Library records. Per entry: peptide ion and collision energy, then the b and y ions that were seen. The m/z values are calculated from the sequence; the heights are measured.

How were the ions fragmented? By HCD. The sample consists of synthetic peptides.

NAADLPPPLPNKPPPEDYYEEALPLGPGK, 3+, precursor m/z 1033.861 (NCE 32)
147.113 ... 3 [y1]
186.087 ... 36 [b2]
204.134 ... 2 [y2]
257.124 ... 14 [b3]
301.187 ... 20 [y3]
358.208 ... 35 [y4]
372.151 ... 68 [b4]
471.293 ... 3 [y5]
485.235 ... 15 [b5]
568.345 ... 100 [y6]
582.288 ... 4 [b6]
681.429 ... 12 [y7]
752.466 ... 8 [y8]
839.404 ... 1 [y15^2+]
881.509 ... 7 [y9]
887.930 ... 7 [y16^2+]
936.457 ... 14 [y17^2+]
1000.504 ... 1 [y18^2+]
1010.552 ... 7 [y10]
1106.052 ... 11 [y20^2+]
1162.594 ... 1 [y21^2+]
1173.615 ... 4 [y11]
1211.120 ... 9 [y22^2+]
1259.647 ... 23 [y23^2+]
1308.173 ... 40 [y24^2+]
1336.678 ... 5 [y12]
1364.715 ... 2 [y25^2+]
1451.705 ... 2 [y13]
1677.801 ... 2 [y15]
1774.853 ... 3 [y16]
1871.906 ... 10 [y17]

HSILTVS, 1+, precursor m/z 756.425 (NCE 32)
225.098 ... 100 [b2]
338.182 ... 78 [b3]
451.266 ... 51 [b4]
552.314 ... 25 [b5]
651.382 ... 15 [b6]

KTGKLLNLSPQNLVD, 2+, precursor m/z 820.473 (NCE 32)
134.045 ... 1 [y1]
230.150 ... 7 [b2]
233.113 ... 18 [y2]
287.171 ... 4 [b3]
346.197 ... 3 [y3]
415.266 ... 16 [b4]
460.240 ... 3 [y4]
478.300 ... 3 [b9^2+]
526.827 ... 7 [b10^2+]
528.350 ... 12 [b5]
590.856 ... 24 [b11^2+]
641.434 ... 28 [b6]
647.878 ... 100 [b12^2+]
685.352 ... 31 [y6]
704.420 ... 89 [b13^2+]
753.954 ... 18 [b14^2+]
755.477 ... 19 [b7]
772.384 ... 10 [y7]
868.561 ... 46 [b8]
955.594 ... 96 [b9]
999.511 ... 3 [y9]
1052.646 ... 3 [b10]
1180.705 ... 18 [b11]
1294.748 ... 17 [b12]
1407.832 ... 7 [b13]